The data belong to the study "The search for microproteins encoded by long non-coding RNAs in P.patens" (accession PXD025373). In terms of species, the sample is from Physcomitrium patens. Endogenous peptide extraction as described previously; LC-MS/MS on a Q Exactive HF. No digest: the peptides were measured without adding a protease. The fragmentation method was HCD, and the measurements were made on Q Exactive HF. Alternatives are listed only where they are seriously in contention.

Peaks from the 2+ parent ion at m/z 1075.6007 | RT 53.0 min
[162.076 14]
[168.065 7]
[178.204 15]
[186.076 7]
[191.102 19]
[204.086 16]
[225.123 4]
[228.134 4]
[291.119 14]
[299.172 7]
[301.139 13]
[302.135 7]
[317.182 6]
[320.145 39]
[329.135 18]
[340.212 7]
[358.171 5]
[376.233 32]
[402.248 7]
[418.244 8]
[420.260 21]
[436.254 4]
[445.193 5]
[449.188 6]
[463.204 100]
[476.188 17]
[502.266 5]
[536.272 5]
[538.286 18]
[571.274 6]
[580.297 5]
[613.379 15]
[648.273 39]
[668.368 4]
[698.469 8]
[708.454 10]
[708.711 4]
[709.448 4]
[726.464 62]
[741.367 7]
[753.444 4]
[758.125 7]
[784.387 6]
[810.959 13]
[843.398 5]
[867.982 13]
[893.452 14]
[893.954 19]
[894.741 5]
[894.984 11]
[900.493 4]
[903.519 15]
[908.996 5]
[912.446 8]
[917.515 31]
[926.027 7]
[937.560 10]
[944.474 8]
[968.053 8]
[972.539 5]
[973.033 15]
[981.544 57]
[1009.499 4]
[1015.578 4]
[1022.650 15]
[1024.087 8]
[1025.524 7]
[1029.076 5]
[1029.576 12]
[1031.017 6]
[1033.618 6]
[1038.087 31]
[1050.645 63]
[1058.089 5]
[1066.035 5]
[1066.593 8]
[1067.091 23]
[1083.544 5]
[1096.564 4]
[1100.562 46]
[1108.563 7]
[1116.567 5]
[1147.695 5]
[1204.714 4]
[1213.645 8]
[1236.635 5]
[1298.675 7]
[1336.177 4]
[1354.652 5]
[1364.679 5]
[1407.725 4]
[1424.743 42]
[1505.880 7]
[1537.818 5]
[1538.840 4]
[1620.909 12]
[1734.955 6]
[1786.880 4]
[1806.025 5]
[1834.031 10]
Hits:
  LSRQKLPNLPGTSIDNVQLG, probability 99%
PTMs: none | Monoisotopic mass: 2149.1855 Da | Matched intensity: 47% | Cleavages seen: 12 of 19 | Measured neutral mass: 2149.187 Da | Order not fixed by the main ion series: L1-K5, P7-N8, T12-I14
Peaks accounted for: y3 (317.182), y11 (1100.562), y12 (1213.645), y14 (1424.743), y15 (1537.818), b5 (613.379), b6 (726.464), b8 (937.560), b9 (1050.645), b10 (1147.695), b11 (1204.714), b14 (1505.880), b14++ (753.444), b15 (1620.909), b15++ (810.959), b16 (1734.955), b16++ (867.982), b17 (1834.031), b17++ (917.515), b18++ (981.544), b19++ (1038.087), y3-H2O (299.172), y11-NH3 (1083.544), y14-NH3 (1407.725), b6-H2O (708.454), b9-NH3 (1033.618), b17-NH3++ (908.996), b18-H2O++ (972.539), b18-NH3++ (973.033), b19-H2O++ (1029.076), b19-NH3++ (1029.576), a6 (698.469), a9 (1022.650), a17 (1806.025), parent-H2O++ (1066.593), parent-NH3++ (1067.091), int. NL (228.134), int. PGTSID (571.274)